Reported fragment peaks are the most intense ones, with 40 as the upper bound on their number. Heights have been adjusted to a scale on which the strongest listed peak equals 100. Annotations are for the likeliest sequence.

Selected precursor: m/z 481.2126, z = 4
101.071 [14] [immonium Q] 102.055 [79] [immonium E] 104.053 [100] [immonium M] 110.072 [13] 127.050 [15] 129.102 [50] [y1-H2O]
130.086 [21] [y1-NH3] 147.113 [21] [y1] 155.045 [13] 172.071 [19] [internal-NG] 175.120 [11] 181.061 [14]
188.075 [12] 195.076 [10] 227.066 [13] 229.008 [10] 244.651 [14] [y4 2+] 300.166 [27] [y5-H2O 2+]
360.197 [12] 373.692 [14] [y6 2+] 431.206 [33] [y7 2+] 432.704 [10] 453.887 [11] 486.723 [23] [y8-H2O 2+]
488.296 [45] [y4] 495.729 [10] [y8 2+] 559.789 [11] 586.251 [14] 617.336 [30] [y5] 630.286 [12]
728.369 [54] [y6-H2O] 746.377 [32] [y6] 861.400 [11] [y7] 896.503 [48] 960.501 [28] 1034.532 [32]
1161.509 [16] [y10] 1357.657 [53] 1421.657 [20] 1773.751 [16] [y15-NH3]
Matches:
  MERETNGNEDEEGRQK (confidence 90%)
Monoisotopic mass: 1920.8232 Da
Backbone bonds with an ion: 7 of 15
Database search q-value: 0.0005
Protein match: Probable ATP-dependent RNA helicase DDX23 (DDX23, Q9BUQ8)
Residues: 221-236
Measured neutral mass: 1920.821 Da
Residues the ladder does not order: M1-N6, G7-N8, G13-Q15

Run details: This sample is of Homo sapiens origin. Sample conditions: strain: HCT116 RAD21-mAID-mClover OsTIR1; material: chromatin-bound protein immunoprecipitate. The protein sample was treated with trypsin for digestion. MS/MS acquired on Q Exactive. Peaks come from MaxQuant's processed lists, in which most multiply charged fragments are given as 1+.